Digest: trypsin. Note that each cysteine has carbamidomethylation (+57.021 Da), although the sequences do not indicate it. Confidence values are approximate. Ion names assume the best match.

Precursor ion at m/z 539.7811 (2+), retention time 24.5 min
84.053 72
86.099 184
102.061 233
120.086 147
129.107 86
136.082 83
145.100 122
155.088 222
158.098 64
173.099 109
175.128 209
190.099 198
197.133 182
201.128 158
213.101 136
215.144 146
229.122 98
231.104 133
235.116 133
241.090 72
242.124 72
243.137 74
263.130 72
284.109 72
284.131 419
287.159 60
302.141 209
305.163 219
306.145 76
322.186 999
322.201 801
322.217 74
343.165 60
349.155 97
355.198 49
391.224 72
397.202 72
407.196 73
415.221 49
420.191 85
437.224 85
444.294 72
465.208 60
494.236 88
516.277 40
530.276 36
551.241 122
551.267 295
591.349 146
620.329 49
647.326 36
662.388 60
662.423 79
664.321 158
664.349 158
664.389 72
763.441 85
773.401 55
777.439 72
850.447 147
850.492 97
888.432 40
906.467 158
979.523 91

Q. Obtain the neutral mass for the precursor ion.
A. 1077.548 Da, found by subtracting 1.00728 from the m/z and multiplying the difference by 2.

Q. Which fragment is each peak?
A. y2 +FR (322.186); y3 +N[Deamidated] (437.224); y4 +G (494.236); y5 +G (551.267); y6 +L (664.349); y7 +I (777.439); y8 +E (906.467); b2 +AT (173.099); b3 +E (302.141); b4 +I (415.221); y1-NH3 (158.098); y2-NH3 (305.163); y3-NH3 (420.191); y6-NH3 (647.326); y8-H2O (888.432); b2-H2O (155.088); b3-H2O (284.131); b4-H2O (397.202); a2 (145.100); internal EI-CO (215.144); internal TE (231.104); internal EI (243.137); internal LGGN[Deamidated] (343.165); Imm-L/I (86.099)

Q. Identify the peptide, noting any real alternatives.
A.
1. ATEILGGN[Deamidated]FR - firm, 99%